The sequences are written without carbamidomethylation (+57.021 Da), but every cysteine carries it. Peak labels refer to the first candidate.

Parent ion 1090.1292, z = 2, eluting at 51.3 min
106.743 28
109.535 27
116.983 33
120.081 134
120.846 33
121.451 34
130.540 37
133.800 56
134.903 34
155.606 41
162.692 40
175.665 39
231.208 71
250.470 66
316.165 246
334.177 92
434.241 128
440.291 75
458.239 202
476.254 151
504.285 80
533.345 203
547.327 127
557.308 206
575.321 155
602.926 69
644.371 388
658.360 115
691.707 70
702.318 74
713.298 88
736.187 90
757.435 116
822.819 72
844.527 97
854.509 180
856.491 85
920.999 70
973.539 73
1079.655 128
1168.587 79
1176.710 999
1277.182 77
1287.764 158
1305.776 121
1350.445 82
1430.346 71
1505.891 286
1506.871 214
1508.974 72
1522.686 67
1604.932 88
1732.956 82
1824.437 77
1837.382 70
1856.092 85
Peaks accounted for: {"434.241": "y3 +TWK", "547.327": "y4 +L", "644.371": "y5 +P", "854.509": "y7 +PI", "1079.655": "y9 +PK", "1176.710": "y10 +P", "1305.776": "y11 +E", "1505.891": "y13 +TV", "1604.932": "y14 +V", "334.177": "b3 +VSF", "504.285": "b5 +LG", "575.321": "b6 +A", "1287.764": "y11-H2O", "316.165": "b3-H2O", "557.308": "b6-H2O", "757.435": "b8-H2O", "856.491": "b9-H2O", "533.345": "internal PPKPI", "120.081": "imm(F)"}
First choice: VSFLGAVTVEPPKPIPLTWK
Probability: 0.99
Modifications: none; Chemical formula: C106H167N23O26; Monoisotopic mass: 2178.2453 Da; Bonds covered: 11 of 19

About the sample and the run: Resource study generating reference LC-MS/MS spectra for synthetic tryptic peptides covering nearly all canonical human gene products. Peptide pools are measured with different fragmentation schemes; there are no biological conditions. Conditions of this sample: run type: standard. Fragmented by HCD. Source: synthetic peptides.